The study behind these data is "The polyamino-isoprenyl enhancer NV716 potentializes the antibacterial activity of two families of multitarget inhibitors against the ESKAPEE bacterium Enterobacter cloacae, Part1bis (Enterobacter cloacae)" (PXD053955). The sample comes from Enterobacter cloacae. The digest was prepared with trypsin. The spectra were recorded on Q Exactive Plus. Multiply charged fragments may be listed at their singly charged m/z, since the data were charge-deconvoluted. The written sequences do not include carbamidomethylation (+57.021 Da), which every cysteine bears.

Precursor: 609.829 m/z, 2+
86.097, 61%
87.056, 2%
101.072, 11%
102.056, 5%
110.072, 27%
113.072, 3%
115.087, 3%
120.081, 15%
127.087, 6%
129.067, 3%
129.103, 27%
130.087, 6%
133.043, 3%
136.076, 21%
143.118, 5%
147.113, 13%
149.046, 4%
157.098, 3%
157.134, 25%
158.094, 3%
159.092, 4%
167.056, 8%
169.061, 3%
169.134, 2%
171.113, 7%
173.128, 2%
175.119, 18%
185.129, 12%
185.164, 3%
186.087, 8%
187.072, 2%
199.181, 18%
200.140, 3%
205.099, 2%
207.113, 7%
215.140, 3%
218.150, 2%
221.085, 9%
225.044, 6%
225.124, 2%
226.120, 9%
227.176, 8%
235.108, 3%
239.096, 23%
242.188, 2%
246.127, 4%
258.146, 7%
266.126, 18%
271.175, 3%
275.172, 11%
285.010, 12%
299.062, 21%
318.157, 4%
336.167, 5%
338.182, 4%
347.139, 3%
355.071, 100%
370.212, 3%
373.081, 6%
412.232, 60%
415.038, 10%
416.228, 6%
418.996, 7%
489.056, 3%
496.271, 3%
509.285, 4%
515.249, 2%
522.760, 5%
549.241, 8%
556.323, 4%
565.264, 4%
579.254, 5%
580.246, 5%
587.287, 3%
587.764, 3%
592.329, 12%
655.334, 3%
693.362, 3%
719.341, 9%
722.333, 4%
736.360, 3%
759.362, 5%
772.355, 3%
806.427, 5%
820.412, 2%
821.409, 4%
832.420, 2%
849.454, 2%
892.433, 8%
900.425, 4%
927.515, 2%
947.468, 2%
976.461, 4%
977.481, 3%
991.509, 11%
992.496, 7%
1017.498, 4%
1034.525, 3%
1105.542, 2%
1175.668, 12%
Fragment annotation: y1 +K (147.113), y2 +A (218.150), y5 +EM[+15.9949]A (565.264), y6 +K[+43.0058] (736.360), y7 +I (849.454), y9 +GQ (1034.525), b2 +AL (185.129), b4 +GQ (370.212), y1-18 (129.103), y1-17 (130.087), y2-18 (200.140), y3-18 (271.175), y6-17 (719.341), y7-17 (832.420), y7-18(2+) (416.228), y9-17 (1017.498), a2 (157.134), imm(L/I) (86.097), imm(Q) (101.072), imm(E) (102.056)
Best match: ALGQIK[+43.0058]EM[+15.9949]AAK
Confidence: fair